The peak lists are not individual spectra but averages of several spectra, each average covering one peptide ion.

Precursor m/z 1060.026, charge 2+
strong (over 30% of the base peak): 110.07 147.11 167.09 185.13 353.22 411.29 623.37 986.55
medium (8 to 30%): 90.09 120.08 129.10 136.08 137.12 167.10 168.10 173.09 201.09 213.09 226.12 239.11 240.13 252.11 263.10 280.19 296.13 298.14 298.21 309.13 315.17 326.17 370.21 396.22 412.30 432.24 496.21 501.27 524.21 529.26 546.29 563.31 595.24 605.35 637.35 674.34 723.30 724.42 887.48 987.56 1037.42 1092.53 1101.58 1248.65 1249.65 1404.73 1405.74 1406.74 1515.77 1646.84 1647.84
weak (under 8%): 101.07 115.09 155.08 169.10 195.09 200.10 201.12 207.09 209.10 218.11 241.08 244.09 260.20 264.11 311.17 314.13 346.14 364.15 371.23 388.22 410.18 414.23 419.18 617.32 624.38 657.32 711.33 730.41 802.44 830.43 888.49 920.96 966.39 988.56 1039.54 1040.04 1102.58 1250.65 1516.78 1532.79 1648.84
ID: K(cm)THNQGVFDVYTPDILR(cm) - 90%
PTMs: carboxymethylation on K1 and carboxymethylation on R17
Chemical formula: C94H143N25O31
Explained intensity: 11%
Assignments: 346.14 (y2), 724.42 (b6), 674.34 (b11^2), 887.48 (b15^2), 260.20 (a2), 110.07 (imm(H)), 120.08 (imm(F)), 136.08 (imm(Y))

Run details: This one is from Escherichia coli. For these spectra the fragmentation method was HCD. Fragment m/z values are accurate only to about 0.5.